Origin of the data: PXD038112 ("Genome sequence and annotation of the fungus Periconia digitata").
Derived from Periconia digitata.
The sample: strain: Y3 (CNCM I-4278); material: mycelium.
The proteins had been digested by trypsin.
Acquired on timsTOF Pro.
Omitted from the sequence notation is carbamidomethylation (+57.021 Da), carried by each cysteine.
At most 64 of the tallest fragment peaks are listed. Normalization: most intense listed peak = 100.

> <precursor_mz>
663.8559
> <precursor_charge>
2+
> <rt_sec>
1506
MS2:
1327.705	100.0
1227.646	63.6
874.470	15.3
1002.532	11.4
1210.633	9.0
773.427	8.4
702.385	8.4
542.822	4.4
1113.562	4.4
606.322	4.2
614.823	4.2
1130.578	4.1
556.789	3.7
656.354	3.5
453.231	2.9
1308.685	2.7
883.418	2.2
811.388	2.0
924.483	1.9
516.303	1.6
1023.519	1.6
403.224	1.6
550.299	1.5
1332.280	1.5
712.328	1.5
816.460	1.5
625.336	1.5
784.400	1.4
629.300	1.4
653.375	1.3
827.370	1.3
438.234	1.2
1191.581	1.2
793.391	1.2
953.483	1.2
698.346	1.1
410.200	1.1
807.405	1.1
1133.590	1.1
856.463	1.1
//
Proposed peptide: VPQQTAWIVER
Chance of being right: 0.99
Formula: C60H95N17O17 | Monoisotopic mass: 1325.7092 Da | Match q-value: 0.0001 | Residues the ladder does not order: V9-R11
Annotated peaks: 403.224: y3; 516.303: y4; 702.385: y5; 773.427: y6; 874.470: y7; 1002.532: y8; 1130.578: y9; 1227.646: y10; 625.336: b6; 811.388: b7; 924.483: b8; 856.463: y7-H2O; 1113.562: y9-NH3; 556.789: y9-H2O++; 1210.633: y10-NH3; 793.391: b7-H2O